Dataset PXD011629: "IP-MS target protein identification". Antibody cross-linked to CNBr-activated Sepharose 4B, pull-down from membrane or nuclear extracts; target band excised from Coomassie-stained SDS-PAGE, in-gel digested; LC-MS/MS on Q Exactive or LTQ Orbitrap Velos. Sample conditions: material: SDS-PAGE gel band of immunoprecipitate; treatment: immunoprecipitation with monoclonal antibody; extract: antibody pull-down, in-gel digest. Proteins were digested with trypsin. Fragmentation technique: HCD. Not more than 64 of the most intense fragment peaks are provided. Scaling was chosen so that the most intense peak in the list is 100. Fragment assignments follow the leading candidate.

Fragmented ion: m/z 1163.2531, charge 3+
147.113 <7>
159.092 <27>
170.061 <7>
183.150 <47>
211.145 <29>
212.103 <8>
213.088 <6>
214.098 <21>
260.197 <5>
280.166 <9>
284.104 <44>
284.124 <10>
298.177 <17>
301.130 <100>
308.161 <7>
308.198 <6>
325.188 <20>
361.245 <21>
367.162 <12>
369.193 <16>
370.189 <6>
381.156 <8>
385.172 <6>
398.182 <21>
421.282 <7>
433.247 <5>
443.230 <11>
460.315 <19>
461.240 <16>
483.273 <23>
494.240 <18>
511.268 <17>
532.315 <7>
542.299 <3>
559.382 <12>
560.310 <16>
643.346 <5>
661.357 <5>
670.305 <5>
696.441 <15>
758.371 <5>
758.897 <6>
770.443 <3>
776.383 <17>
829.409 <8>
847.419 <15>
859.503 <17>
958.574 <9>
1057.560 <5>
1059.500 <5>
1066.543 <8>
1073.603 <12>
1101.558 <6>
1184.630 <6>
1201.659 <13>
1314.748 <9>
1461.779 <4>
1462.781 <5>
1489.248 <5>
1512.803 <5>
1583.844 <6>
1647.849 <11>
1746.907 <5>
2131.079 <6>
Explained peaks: 147.113 is y1 +K | 260.197 is y2 +L | 361.245 is y3 +T | 460.315 is y4 +V | 559.382 is y5 +V | 696.441 is y6 +H | 859.503 is y7 +Y | 958.574 is y8 +V | 1073.603 is y9 +D | 1201.659 is y10 +Q | 1314.748 is y11 +L | 1461.779 is y12 +M[Oxidation] | 1647.849 is y14 +AD | 1746.907 is y15 +V | 2131.079 is y19 | 1101.558 is y20++ +A | 1489.248 is y27++ | 301.130 is b2 +WN | 398.182 is b3 +P | 511.268 is b4 +L | 1184.630 is y10-NH3 | 1512.803 is y13-CH4SO | 1583.844 is y14-CH4SO | 284.104 is b2-NH3 | 381.156 is b3-NH3 | 494.240 is b4-NH3 | 370.189 is a3 | 483.273 is a4 | 183.150 is internal-PL-CO | 211.145 is internal-PL | 212.103 is internal-NP | 213.088 is internal-PD | 280.166 is internal-PLS-H2O | 284.124 is internal-DAP | 298.177 is internal-PLS | 308.198 is internal-PLP | 325.188 is internal-NPL | 385.172 is internal-TDAP | 421.282 is internal-PLPL | 461.240 is internal-PLSY | 560.310 is internal-PLSYV | 661.357 is internal-PLSYVT | 159.092 is imm W | 1462.781 is y12 M+1
Suggested sequence: WNPLPLSYVTDAPDATVADM[Oxidation]LQDVYHVVTLK
ID confidence: 99%
Also possible: nothing close
Modified residues: oxidation on M20 | Calculated monoisotopic mass: 3486.7381 Da | Error: -0.2 ppm | Cleavages seen: 19 of 30 | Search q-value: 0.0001 | Protein match: DNA-binding protein SATB2 (SATB2, Q9UPW6) | Residues whose order the peaks leave open: W1-N2, P5-D11, P13-T16, A18-D19